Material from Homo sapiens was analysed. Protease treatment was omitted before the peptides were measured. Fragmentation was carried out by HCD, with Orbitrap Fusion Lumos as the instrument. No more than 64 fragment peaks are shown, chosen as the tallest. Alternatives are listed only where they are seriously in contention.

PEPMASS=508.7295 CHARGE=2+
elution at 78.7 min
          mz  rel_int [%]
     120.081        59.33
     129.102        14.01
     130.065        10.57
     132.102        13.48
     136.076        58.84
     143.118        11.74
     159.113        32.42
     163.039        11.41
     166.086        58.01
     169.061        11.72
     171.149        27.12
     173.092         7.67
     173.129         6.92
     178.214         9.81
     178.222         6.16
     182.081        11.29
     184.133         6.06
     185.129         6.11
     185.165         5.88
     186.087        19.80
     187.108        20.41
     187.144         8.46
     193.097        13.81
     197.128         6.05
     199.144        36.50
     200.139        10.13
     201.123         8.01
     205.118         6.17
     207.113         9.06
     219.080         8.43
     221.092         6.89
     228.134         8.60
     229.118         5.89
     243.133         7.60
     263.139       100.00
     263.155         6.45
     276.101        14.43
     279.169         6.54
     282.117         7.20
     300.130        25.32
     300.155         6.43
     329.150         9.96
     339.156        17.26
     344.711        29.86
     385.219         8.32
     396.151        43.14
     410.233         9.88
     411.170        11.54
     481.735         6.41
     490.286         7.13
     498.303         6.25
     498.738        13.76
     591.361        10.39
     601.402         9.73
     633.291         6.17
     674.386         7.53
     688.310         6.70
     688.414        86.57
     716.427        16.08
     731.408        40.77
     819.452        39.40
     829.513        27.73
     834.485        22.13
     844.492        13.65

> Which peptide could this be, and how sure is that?
1) GQNISMGYF, 95%

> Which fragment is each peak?
- 120.08: imm F
- 136.08: imm Y
- 166.09: y1
- 300.13: b3
- 186.09: b2
- 276.10: internal SMG
- 169.06: b2-NH3
- 329.15: y2
- 282.12: b3-H2O
- 688.31: b7

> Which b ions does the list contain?
b2, b3 and b7.

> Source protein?
Long-chain-fatty-acid--CoA ligase 4 (ACSL4, O60488), residues 523 to 531.

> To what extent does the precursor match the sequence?
The calculated m/z equals 508.7289; accordingly, the error equals +1.1 ppm.